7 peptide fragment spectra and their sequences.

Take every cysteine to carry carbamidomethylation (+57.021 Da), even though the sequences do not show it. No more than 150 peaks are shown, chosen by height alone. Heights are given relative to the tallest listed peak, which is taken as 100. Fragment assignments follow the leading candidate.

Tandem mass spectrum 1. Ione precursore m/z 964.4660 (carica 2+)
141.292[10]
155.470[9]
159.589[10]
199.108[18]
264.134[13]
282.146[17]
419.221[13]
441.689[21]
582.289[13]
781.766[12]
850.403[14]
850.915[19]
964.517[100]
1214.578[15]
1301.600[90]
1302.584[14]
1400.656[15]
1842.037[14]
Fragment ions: {"1301.600": "y13", "199.108": "int(PT)", "1400.656": "y14", "1214.578": "y12", "850.403": "y17^2+", "419.221": "y4", "582.289": "y5"}
Match: EVPTTVSTNTSSAAYANSK
How sure: 90%
Other possibilities: none

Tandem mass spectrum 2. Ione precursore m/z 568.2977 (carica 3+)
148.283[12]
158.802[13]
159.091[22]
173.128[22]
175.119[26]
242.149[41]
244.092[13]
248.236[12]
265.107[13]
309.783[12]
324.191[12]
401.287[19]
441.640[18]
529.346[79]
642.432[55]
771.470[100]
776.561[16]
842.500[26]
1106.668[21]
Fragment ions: {"771.470": "y6", "529.346": "y4", "642.432": "y5", "242.149": "int(IQ)", "175.119": "y1", "842.500": "y7", "401.287": "y3", "244.092": "int(QD)"}
Match: GTSIQDQMAEIQLIR
How sure: 90%
Other possibilities: none

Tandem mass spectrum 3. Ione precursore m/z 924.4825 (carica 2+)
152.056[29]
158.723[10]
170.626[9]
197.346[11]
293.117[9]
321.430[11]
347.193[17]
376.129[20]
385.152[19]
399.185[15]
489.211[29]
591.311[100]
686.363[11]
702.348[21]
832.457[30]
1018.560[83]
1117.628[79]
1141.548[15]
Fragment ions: {"591.311": "y5", "1018.560": "y9", "1117.628": "y10", "832.457": "y7", "489.211": "int(LCSQ)", "702.348": "y6-NH3", "376.129": "int(CSQ)", "385.152": "b3-H2O", "347.193": "y3"}
Match: ELCSQIVSVIQPFAEK
How sure: 90%
Other possibilities: none

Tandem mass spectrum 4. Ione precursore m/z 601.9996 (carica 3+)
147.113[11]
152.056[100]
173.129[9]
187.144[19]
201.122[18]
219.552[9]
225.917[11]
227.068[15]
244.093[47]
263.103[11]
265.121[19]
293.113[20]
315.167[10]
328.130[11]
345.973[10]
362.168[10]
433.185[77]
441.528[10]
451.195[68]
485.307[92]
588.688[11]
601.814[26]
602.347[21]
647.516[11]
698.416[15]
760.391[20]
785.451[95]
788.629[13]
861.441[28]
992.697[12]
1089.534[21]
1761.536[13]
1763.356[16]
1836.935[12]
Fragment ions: {"785.451": "y8", "485.307": "y5", "293.113": "b2", "265.121": "a2", "698.416": "y7", "147.113": "y1", "315.167": "int(LSN)"}
Match: YEAAGTLVTLSNVPAAVK
How sure: 90%
Other possibilities: none

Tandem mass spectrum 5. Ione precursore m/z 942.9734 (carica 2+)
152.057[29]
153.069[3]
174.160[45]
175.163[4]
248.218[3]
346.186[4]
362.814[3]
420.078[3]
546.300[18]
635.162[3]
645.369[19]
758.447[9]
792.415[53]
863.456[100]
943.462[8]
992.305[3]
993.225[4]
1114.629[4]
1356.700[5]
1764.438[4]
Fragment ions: {"645.369": "y6", "546.300": "y5", "758.447": "y7", "1356.700": "y12", "1114.629": "y10", "346.186": "y3"}
Match: LGDDGANQNEIIVSLGNR
How sure: 90%
Other possibilities: none

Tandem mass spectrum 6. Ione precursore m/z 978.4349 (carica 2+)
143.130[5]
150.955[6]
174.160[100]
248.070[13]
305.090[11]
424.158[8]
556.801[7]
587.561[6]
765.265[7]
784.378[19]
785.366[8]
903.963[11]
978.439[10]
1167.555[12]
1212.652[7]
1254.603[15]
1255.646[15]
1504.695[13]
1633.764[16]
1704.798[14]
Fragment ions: {"784.378": "y6", "1633.764": "y14-H2O", "1254.603": "y11", "248.070": "b2", "1504.695": "y13", "1167.555": "y10", "305.090": "b3"}
Match: SCGFSYSGNLVCFTTQK
How sure: 90%
Other possibilities: none

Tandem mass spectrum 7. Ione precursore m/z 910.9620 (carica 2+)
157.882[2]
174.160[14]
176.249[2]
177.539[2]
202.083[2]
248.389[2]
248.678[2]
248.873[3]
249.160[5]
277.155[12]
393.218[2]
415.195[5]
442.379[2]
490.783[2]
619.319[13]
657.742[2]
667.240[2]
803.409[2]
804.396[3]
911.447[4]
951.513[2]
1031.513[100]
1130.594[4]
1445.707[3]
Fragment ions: {"1031.513": "y9", "619.319": "y5", "277.155": "b2", "249.160": "a2", "415.195": "int(VNSN)", "1130.594": "y10", "1445.707": "y13", "202.083": "int(NS)", "393.218": "y3"}
Match: LYVNSNVPVSEPEFAR
How sure: 90%
Other possibilities: none

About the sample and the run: Biological source: Caenorhabditis elegans. Protease used: trypsin. The instrument in this experiment was Q Exactive. Charge deconvolution was applied to those fragments whose charge was readable.